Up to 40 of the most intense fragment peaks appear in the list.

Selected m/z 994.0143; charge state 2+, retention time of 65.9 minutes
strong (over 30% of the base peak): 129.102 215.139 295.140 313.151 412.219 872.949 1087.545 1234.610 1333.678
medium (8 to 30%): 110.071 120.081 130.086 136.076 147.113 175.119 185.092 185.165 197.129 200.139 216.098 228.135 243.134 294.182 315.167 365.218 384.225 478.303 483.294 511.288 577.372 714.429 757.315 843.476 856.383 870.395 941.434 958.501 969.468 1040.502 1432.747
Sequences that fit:
1) EIPSQVVFEDEHVLAFK (99%)
Elemental formula: C92H139N21O28 | Monoisotopic mass: 1986.0098 Da | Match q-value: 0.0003
Explained peaks: 110.071 (H immonium), 120.081 (F immonium), 129.102 (y1-H2O+), 130.086 (y1-NH3+), 147.113 (y1+), 185.092 (int. PS), 200.139 (int. QV-CO), 215.139 (a2+), 216.098 (int. SQ), 228.135 (int. QV), 243.134 (b2+), 294.182 (y2+), 295.140 (int. PSQ-H2O), 313.151 (int. PSQ), 315.167 (int. SQV), 365.218 (y3+), 412.219 (int. PSQV), 478.303 (y4+), 511.288 (int. PSQVV), 577.372 (y5+), 714.429 (y6+), 843.476 (y7+), 872.949 (y15++), 958.501 (y8+), 1087.545 (y9+), 1234.610 (y10+), 1333.678 (y11+), 1432.747 (y12+)

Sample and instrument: Protein cleavage by trypsin. Setup: Orbitrap Exploris 480, HCD.